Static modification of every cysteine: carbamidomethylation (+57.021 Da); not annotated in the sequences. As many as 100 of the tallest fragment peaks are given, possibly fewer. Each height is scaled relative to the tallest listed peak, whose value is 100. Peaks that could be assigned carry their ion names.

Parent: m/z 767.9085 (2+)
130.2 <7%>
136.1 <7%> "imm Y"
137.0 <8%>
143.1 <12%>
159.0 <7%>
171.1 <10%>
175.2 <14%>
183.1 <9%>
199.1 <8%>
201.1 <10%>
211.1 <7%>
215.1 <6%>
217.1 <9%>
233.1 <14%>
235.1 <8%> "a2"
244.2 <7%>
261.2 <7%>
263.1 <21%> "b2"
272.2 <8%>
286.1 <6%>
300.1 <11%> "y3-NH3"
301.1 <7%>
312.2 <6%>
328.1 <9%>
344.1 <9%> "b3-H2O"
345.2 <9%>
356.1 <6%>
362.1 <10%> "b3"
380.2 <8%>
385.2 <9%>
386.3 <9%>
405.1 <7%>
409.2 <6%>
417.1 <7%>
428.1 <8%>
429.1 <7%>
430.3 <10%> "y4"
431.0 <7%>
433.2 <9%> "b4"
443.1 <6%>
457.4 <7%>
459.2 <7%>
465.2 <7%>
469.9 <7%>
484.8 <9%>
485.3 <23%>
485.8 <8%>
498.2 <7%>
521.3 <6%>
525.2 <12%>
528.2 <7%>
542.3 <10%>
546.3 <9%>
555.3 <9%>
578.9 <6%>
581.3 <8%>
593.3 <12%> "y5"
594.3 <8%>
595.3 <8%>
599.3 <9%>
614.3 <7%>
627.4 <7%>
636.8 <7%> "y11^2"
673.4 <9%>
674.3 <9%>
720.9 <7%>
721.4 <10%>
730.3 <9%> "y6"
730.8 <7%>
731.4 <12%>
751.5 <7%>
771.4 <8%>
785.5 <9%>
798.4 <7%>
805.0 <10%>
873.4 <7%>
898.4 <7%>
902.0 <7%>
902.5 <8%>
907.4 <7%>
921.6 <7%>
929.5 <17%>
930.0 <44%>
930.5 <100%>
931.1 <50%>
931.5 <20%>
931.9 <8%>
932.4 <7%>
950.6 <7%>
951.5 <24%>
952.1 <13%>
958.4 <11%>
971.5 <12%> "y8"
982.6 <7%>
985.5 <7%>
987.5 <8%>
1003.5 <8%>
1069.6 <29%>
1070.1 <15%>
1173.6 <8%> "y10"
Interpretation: FDVAMLQHYLGIK
Assignment confidence: probable, 90%
Modifications: none
Chemical formula: C72H111N17O18S
Calculated mass: 1533.8014 Da
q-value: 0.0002
Protein match: 3'-5' exonuclease (Tery_1621, Q115C4)
Location: 86-98
Residues the ladder does not order: F1-D2, L6-Q7, L10-K13

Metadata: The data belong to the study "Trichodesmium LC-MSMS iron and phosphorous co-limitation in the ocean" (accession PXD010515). Sample source (organism): Trichodesmium erythraeum IMS101. Sample conditions: strain: IMS101. The protein sample was treated with trypsin for digestion. The instrument in this experiment was Orbitrap Fusion. Fragment m/z values are accurate only to about 0.5.